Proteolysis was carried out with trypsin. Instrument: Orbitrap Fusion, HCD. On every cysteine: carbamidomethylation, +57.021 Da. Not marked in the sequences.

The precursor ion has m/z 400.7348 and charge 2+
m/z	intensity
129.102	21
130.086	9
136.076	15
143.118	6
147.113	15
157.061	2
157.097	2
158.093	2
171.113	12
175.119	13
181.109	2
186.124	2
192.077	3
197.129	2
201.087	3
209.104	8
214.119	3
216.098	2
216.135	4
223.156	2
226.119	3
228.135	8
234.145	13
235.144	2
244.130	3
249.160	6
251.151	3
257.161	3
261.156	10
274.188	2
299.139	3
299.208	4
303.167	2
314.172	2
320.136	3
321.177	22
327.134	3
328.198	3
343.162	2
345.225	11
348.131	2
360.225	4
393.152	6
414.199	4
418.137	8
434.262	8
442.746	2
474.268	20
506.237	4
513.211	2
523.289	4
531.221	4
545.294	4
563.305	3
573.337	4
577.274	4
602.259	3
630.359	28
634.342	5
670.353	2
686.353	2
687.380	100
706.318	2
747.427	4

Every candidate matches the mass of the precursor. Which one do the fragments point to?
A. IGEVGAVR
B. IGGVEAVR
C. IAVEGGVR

The peptide is IGGVEAVR (B).

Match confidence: firm
Identified fragments: 129.102 (int. GV-28), 143.118 (a2), 157.097 (int. GV), 158.093 (y1-17), 171.113 (b2), 175.119 (y1), 201.087 (int. EA), 214.119 (int. GGV), 228.135 (b3), 257.161 (y2-17), 274.188 (y2), 328.198 (y3-17), 343.162 (int. GGVE), 345.225 (y3), 474.268 (y4), 573.337 (y5), 630.359 (y6), 670.353 (y7-17), 687.380 (y7)